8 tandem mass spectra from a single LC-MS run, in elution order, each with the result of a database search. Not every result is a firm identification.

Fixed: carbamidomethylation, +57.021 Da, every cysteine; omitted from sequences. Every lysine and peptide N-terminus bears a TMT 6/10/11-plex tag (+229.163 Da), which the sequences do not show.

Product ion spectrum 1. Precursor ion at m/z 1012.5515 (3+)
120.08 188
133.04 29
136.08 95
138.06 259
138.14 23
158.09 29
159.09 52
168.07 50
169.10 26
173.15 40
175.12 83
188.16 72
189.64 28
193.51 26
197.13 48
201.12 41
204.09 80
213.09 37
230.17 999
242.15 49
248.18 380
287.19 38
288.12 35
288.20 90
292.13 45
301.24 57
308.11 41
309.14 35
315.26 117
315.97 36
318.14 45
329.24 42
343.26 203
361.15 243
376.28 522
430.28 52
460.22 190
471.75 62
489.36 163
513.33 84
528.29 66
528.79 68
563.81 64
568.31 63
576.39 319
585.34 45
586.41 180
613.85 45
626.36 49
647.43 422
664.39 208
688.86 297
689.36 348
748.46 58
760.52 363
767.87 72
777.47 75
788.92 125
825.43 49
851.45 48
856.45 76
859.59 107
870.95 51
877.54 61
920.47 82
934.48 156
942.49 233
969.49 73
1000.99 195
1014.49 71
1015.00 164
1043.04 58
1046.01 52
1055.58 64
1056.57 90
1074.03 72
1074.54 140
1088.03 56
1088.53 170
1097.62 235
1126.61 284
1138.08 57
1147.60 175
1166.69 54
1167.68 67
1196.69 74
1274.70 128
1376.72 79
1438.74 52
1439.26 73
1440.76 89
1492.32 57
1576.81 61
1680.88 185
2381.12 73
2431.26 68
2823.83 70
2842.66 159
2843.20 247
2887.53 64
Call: GFYNRPLSPDLSYQCFVLASLK as its M+2 isotope
Probability: 99%
Not ruled out: none found
Source protein: Receptor-type tyrosine-protein phosphatase F (PTPRF, P10586) | Taxon: Homo sapiens
Fragment matches: 376.28: y1 +K | 489.36: y2 +L | 576.39: y3 +S | 647.43: y4 +A | 760.52: y5 +L | 859.59: y6 +V | 1166.69: y8 +CF | 287.19: b1 +G | 1376.72: b10 | 688.86: b10²⁺ | 788.92: b12²⁺ +LS | 934.48: b14²⁺ +YQ | 1014.49: b15²⁺ +C | 1088.03: b16²⁺ +F | 1147.60: b8-NH3 | 120.08: imm F | 133.04: imm C(cam) | 136.08: imm Y | 230.17: tag ion | 689.36: b10²⁺ iso1 | 1015.00: b15²⁺ iso1 | 1088.53: b16²⁺ iso1

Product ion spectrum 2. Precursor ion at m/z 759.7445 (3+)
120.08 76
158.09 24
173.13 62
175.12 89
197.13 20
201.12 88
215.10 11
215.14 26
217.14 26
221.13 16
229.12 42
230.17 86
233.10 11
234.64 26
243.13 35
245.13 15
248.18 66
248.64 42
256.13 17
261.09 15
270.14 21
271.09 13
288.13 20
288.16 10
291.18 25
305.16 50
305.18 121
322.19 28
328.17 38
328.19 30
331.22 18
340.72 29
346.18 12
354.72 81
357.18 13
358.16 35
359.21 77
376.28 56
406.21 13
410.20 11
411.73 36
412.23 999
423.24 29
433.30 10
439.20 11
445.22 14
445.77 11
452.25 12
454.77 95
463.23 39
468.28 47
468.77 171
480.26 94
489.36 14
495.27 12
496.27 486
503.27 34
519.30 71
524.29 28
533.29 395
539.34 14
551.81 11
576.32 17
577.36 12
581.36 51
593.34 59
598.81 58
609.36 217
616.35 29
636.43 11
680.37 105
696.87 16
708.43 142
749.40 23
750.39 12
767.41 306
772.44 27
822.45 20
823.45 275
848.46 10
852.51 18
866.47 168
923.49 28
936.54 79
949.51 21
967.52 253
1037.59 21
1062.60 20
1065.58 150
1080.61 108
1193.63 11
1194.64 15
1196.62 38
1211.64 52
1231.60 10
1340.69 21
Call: EHIVDLEMLTVSSIGTFR as its M+1 isotope
Probability: 99%
Not ruled out: none found
Source protein: EGF-containing fibulin-like extracellular matrix protein 1 (EFEMP1, Q12805) | Taxon: Homo sapiens
Fragment matches: 175.12: y1 +R | 322.19: y2 +F | 423.24: y3 +T | 480.26: y4 +G | 593.34: y5 +I | 680.37: y6 +S | 767.41: y7 +S | 866.47: y8 +V | 967.52: y9 +T | 1080.61: y10 +L | 1211.64: y11 +M | 1340.69: y12 +E | 359.21: b1 +E | 496.27: b2 +H | 248.64: b2²⁺ | 609.36: b3 +I | 305.18: b3²⁺ | 708.43: b4 +V | 354.72: b4²⁺ | 823.45: b5 +D | 412.23: b5²⁺ | 936.54: b6 +L | 468.77: b6²⁺ | 1065.58: b7 +E | 533.29: b7²⁺ | 1196.62: b8 +M | 598.81: b8²⁺ | 158.09: y1-NH3 | 305.16: y2-NH3 | 406.21: y3-NH3 | 463.23: y4-NH3 | 576.32: y5-NH3 | 749.40: y7-H2O | 848.46: y8-H2O | 949.51: y9-H2O | 1062.60: y10-H2O | 1193.63: y11-H2O | 524.29: b7-H2O²⁺ | 696.87: b10-H2O²⁺ | 331.22: a1 | 468.28: a2 | 581.36: a3 | 1037.59: a7 | 173.13: int TV-CO | 197.13: int LT-H2O | 201.12: int TV | 215.10: int VD | 215.14: int LT | 217.14: int ML-CO | 229.12: int DL | 233.10: int EM-CO | 243.13: int LE | 245.13: int ML | 261.09: int EM | 270.14: int TVS-H2O | 288.16: int TVS | 328.17: int MLT-H2O | 328.19: int IVD | 346.18: int MLT | 358.16: int DLE | 120.08: imm F | 230.17: tag ion | 1194.64: y11-H2O iso1

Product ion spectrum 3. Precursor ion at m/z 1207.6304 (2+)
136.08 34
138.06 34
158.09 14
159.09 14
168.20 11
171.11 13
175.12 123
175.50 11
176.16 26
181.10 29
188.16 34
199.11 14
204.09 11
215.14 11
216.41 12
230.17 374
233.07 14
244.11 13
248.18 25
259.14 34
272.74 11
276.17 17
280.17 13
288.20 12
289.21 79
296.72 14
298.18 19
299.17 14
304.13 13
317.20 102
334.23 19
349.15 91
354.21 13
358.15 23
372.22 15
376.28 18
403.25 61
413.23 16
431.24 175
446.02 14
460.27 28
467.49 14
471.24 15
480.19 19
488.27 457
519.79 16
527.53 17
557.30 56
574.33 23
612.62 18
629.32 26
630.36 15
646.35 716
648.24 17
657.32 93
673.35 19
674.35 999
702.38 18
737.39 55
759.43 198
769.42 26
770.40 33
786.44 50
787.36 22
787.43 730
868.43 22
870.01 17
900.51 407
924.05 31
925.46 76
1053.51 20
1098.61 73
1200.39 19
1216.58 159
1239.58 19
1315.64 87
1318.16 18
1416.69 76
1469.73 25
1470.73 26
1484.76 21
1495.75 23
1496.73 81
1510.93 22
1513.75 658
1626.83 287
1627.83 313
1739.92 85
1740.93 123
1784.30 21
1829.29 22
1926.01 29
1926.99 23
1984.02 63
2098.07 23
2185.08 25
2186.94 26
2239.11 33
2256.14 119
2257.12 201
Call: SNGWILPTVYQGMYNAITR as its M+1 isotope
Probability: 99%
Not ruled out: none found
Source protein: Aldo-keto reductase family 7 member A3 (AKR7A3, O95154) | Taxon: Homo sapiens
Fragment matches: 175.12: y1 +R | 276.17: y2 +T | 574.33: y5 +NAI | 737.39: y6 +Y | 868.43: y7 +M | 925.46: y8 +G | 1053.51: y9 +Q | 1216.58: y10 +Y | 1315.64: y11 +V | 1416.69: y12 +T | 1513.75: y13 +P | 1626.83: y14 +L | 1739.92: y15 +I | 1926.01: y16 +W | 317.20: b1 +S | 431.24: b2 +N | 488.27: b3 +G | 674.35: b4 +W | 787.43: b5 +I | 900.51: b6 +L | 1098.61: b8 +PT | 158.09: y1-NH3 | 259.14: y2-NH3 | 372.22: y3-NH3 | 557.30: y5-NH3 | 1496.73: y13-NH3 | 413.23: b2-H2O | 471.24: b3-NH3 | 657.32: b4-NH3 | 769.42: b5-H2O | 770.40: b5-NH3 | 289.21: a1 | 403.25: a2 | 460.27: a3 | 646.35: a4 | 759.43: a5 | 171.11: int PT-CO | 181.10: int PT-H2O | 199.11: int PT | 215.14: int IT | 244.11: int GW | 280.17: int PTV-H2O | 298.18: int PTV | 299.17: int NAI | 349.15: int YQG | 358.15: int NGW | 480.19: int YQGM | 136.08: imm Y | 159.09: imm W | 230.17: tag ion | 1627.83: y14 iso1 | 1740.93: y15 iso1

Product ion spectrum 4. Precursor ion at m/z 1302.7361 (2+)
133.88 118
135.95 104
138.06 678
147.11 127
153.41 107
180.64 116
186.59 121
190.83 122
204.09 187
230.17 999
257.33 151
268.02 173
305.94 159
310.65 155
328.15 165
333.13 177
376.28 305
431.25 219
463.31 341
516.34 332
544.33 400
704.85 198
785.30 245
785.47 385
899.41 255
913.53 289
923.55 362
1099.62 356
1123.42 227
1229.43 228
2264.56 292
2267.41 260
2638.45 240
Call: SNLIQQWLSQQSDLGVISK as its M+2 isotope
Probability: 90%
Not ruled out: none found
Source protein: CD109 antigen (CD109, Q6YHK3) | Taxon: Homo sapiens
Fragment matches: 376.28: y1 +K | 463.31: y2 +S | 431.25: b2 +SN | 544.33: b3 +L | 785.47: b5 +IQ | 913.53: b6 +Q | 1099.62: b7 +W | 516.34: a3 | 230.17: tag ion

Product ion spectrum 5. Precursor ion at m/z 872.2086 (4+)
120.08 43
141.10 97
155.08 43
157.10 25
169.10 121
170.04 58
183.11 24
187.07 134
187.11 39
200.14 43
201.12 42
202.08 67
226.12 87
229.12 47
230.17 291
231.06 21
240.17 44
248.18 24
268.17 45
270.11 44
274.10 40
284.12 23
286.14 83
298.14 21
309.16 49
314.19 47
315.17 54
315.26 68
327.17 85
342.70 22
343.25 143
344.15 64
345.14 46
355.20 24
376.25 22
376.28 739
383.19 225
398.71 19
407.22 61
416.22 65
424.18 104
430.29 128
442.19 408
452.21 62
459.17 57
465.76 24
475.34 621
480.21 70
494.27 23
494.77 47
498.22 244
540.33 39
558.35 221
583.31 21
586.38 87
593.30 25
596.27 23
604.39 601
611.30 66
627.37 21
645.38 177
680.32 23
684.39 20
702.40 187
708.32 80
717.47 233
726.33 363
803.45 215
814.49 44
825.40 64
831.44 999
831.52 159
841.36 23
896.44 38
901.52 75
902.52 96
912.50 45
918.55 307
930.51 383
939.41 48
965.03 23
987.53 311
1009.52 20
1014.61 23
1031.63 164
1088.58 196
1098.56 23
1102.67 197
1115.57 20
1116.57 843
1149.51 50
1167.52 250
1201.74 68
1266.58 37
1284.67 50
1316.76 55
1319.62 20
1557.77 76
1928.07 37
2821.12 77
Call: LSQSGEVGEPAGTDPGLDDLDVALSNLEVK as its M+2 isotope
Probability: 99%
Not ruled out: none found
Source protein: Fermitin family homolog 3 (FERMT3, Q86UX7) | Taxon: Homo sapiens
Fragment matches: 376.28: y1 +K | 475.34: y2 +V | 604.39: y3 +E | 717.47: y4 +L | 831.52: y5 +N | 918.55: y6 +S | 1031.63: y7 +L | 1102.67: y8 +A | 1201.74: y9 +V | 1316.76: y10 +D | 343.25: b1 +L | 430.29: b2 +S | 558.35: b3 +Q | 645.38: b4 +S | 702.40: b5 +G | 831.44: b6 +E | 930.51: b7 +V | 987.53: b8 +G | 1116.57: b9 +E | 1284.67: b11 +PA | 1557.77: b14 +GTD | 586.38: y3-H2O | 814.49: y5-NH3 | 901.52: y6-NH3 | 1014.61: y7-NH3 | 540.33: b3-H2O | 627.37: b4-H2O | 684.39: b5-H2O | 912.50: b7-H2O | 1098.56: b9-H2O | 315.26: a1 | 803.45: a6 | 902.52: a7 | 1088.58: a9 | 141.10: int PA-CO | 155.08: int PG | 157.10: int VG | 169.10: int PA | 183.11: int LS-H2O | 187.07: int GE | 201.12: int LS | 202.08: int SN | 226.12: int PAG | 229.12: int EV | 231.06: int DD | 268.17: int PGL | 270.11: int DPG | 274.10: int SGE | 284.12: int GEP | 286.14: int GEV | 298.14: int EPA | 315.17: int LSN | 327.17: int PAGT | 344.15: int LDD | 345.14: int AGTD | 383.19: int VGEP | 442.19: int PAGTD | 459.17: int DDLD | 498.22: int PGLDD | 611.30: int PGLDDL | 230.17: tag ion

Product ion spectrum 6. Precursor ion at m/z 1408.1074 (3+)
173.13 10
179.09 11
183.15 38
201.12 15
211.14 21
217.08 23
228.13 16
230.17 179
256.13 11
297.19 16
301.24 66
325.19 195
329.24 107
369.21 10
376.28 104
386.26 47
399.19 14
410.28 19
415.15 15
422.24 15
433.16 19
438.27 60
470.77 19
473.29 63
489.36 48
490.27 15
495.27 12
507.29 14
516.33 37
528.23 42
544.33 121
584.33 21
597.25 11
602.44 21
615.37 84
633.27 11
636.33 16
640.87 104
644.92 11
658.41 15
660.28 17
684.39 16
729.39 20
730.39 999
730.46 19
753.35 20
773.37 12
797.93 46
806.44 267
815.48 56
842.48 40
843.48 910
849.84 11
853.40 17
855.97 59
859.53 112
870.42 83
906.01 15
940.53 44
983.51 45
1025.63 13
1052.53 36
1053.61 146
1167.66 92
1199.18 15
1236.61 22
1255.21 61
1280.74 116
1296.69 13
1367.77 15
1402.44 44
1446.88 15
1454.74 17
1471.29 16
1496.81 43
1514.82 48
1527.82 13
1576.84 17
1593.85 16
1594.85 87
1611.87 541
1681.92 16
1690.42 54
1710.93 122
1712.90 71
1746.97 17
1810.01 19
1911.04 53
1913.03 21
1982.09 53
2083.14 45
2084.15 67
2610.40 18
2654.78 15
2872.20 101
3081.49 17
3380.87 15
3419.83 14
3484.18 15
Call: VGSAADIPINISETDLSLLTATVVPPSGREEPCLLK as its M+1 isotope
Probability: 99%
Not ruled out: none found
Source protein: Filamin-A (FLNA, P21333) | Taxon: Homo sapiens
Fragment matches: 376.28: y1 +K | 489.36: y2 +L | 602.44: y3 +L | 859.53: y5 +PC | 1514.82: y11 | 1611.87: y12 +P | 806.44: y12²⁺ | 1710.93: y13 +V | 855.97: y13²⁺ | 1810.01: y14 +V | 1911.04: y15 +T | 1982.09: y16 +A | 2083.14: y17 +T | 1255.21: y21²⁺ | 1471.29: y25²⁺ | 1527.82: y26²⁺ +I | 329.24: b1 +V | 386.26: b2 +G | 473.29: b3 +S | 544.33: b4 +A | 615.37: b5 +A | 730.39: b6 +D | 843.48: b7 +I | 940.53: b8 +P | 1053.61: b9 +I | 1167.66: b10 +N | 1280.74: b11 +I | 1367.77: b12 +S | 1496.81: b13 +E | 1712.90: b15 +TD | 1681.92: b31²⁺ | 1593.85: y12-H2O | 1594.85: y12-NH3 | 797.93: y12-NH3²⁺ | 301.24: a1 | 516.33: a4 | 815.48: a7 | 1025.63: a9 | 173.13: int IS-CO | 183.15: int IP-CO | 201.12: int IS | 211.14: int IP | 217.08: int SE | 228.13: int IN | 325.19: int PIN | 433.16: int SETD | 438.27: int IPIN | 495.27: int PPSGR | 230.17: tag ion | 2084.15: y17 iso1

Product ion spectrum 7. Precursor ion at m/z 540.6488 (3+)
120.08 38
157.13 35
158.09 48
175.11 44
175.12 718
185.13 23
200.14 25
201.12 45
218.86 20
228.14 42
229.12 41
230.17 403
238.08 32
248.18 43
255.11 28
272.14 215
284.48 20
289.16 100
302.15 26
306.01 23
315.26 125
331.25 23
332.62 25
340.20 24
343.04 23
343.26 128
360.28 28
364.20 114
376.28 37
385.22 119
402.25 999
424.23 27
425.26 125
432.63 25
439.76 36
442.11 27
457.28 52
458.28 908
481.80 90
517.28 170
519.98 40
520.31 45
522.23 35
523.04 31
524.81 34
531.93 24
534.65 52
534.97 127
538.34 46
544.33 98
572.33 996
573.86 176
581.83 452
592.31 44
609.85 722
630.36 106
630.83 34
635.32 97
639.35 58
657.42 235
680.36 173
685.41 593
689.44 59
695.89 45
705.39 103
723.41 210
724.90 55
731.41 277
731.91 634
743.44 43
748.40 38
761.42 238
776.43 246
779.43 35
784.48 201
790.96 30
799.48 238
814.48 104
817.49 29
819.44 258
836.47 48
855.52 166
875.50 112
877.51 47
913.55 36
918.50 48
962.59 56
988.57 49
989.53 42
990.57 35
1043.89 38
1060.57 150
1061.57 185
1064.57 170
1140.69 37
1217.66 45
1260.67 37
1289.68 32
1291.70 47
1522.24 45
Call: no confident match

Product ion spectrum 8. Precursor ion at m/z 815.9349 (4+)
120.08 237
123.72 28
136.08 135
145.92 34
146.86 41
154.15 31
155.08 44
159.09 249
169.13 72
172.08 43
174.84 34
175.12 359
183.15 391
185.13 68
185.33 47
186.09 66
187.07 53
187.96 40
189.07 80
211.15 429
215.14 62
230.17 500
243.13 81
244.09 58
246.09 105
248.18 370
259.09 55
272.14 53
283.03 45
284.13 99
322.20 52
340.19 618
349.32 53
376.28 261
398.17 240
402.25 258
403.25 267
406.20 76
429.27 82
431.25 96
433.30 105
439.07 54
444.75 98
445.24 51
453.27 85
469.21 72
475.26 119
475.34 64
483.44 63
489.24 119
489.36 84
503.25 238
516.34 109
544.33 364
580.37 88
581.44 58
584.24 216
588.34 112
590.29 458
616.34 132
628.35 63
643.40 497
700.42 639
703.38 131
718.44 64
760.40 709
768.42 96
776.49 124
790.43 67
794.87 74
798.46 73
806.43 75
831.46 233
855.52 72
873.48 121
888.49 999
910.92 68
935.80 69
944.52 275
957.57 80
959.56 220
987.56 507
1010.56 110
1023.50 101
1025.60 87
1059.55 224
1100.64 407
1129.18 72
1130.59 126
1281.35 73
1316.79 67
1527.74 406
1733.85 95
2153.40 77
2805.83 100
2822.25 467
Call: SNLVGMGVIP[+15.9949]LEYLPGENADALGLTGQER as its M+2 isotope
Probability: 60%
Not ruled out: SNLVGMGVIPLEYLP[+15.9949]GENADALGLTGQER as its M+2 isotope (confidence 30%)
Source protein: Cytoplasmic aconitate hydratase (ACO1, P21399) | Taxon: Homo sapiens
Fragment matches (top candidate): 175.12: y1 +R | 489.24: y4 +GQE | 590.29: y5 +T | 703.38: y6 +L | 760.40: y7 +G | 873.48: y8 +L | 944.52: y9 +A | 1059.55: y10 +D | 1130.59: y11 +A | 1527.74: y15 | 431.25: b2 +SN | 544.33: b3 +L | 643.40: b4 +V | 700.42: b5 +G | 831.46: b6 +M | 888.49: b7 +G | 987.56: b8 +V | 1100.64: b9 +I | 403.25: a2 | 516.34: a3 | 959.56: a8 | 155.08: int PG | 183.15: int LP-CO | 185.13: int AL | 186.09: int NA | 187.07: int GE | 189.07: int GM | 211.15: int LP | 215.14: int LT | 243.13: int LE | 244.09: int EN | 246.09: int GMG | 284.13: int PGE | 398.17: int PGEN | 406.20: int LEY | 469.21: int PGENA | 503.25: int EYLP | 584.24: int PGENAD | 136.08: imm Y | 230.17: tag ion

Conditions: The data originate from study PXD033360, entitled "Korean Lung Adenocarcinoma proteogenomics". The sample was obtained from Homo sapiens. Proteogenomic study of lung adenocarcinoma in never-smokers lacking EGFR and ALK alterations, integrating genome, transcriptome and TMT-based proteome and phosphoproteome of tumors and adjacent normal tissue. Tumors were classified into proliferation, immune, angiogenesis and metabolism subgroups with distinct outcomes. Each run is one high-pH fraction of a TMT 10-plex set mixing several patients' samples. Cryo-pulverized tissue lysed in 8 M urea, reduced, alkylated, LysC/trypsin digested, TMT 10-plex labelled, high-pH reversed-phase fractionated (24 fractions), nanoLC C18 50 cm, 180 min gradient, Q Exactive DDA HCD. Conditions of this sample: material: lung tissue; clinical group: never-smoker lung adenocarcinoma without EGFR or ALK alteration; extract: tryptic peptides, high-pH reversed-phase fraction, global proteome; fraction: 23. Proteins were cut into peptides with trypsin. Precursors were fragmented using HCD; instrument: Q Exactive.